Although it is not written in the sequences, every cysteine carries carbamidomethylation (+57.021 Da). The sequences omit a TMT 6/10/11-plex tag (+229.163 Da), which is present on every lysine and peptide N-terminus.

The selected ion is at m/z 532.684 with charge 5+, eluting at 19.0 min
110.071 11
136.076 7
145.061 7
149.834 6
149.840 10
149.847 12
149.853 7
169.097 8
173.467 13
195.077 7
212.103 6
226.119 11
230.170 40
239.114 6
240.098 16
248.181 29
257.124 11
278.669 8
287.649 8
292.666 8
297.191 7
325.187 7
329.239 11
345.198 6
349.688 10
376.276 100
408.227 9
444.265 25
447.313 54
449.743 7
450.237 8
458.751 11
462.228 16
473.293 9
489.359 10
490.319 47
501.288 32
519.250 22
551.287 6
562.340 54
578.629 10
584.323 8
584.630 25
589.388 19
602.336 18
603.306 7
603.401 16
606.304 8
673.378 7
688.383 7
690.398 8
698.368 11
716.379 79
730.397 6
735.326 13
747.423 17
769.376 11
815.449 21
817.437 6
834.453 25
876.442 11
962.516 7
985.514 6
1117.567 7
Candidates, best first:
- VN(deam)GTNVTSNPAGVQQQSGQDAK (0.99)
Mods: deamidation on N2; Elemental formula: C104[13C]8H185N31[15N]2O41; Calculated monoisotopic mass: 2658.3615 Da; Protein match: Cation-transporting ATPase-like protein (CTHT_0032200, G0S4Z4); Residues: 955-976; Stretches of unproven order: T7-N9, P10-Q15
Marked peaks:
110.071 11 n/a
136.076 7 n/a
145.061 7 internal SG
149.834 6 n/a
149.840 10 n/a
149.847 12 n/a
149.853 7 n/a
169.097 8 internal PA
173.467 13 n/a
195.077 7 n/a
212.103 6 internal NP
226.119 11 internal PAG
230.170 40 intact tag
239.114 6 n/a
240.098 16 n/a
248.181 29 n/a
257.124 11 internal QQ
278.669 8 n/a
287.649 8 n/a
292.666 8 n/a
297.191 7 n/a
325.187 7 internal PAGV
329.239 11 b1
345.198 6 n/a
349.688 10 n/a
376.276 100 y1
408.227 9 n/a
444.265 25 b2
447.313 54 y2
449.743 7 n/a
450.237 8 n/a
458.751 11 n/a
462.228 16 n/a
473.293 9 a3
489.359 10 n/a
490.319 47 n/a
501.288 32 b3
519.250 22 n/a
551.287 6 n/a
562.340 54 y3
578.629 10 n/a
584.323 8 b4-18
584.630 25 n/a
589.388 19 n/a
602.336 18 b4
603.306 7 n/a
603.401 16 n/a
606.304 8 n/a
673.378 7 y4-17
688.383 7 a5
690.398 8 y4
698.368 11 b5-18
716.379 79 b5
730.397 6 y5-17
735.326 13 n/a
747.423 17 y5
769.376 11 n/a
815.449 21 b6
817.437 6 n/a
834.453 25 y6
876.442 11 n/a
962.516 7 y7
985.514 6 b8-18
1117.567 7 b9

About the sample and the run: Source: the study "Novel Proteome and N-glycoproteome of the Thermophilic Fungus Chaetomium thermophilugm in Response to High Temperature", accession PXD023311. Species: Thermochaetoides thermophila. Recorded for this sample: strain: CGMCC 3.17990; material: mycelium; medium: CCM medium; time: 3 days growth; temperature: 30, 50 and 55 °C mixed in one TMT set; fraction: 4. Proteins were subjected to digestion with trypsin. Setup: Q Exactive Plus, HCD.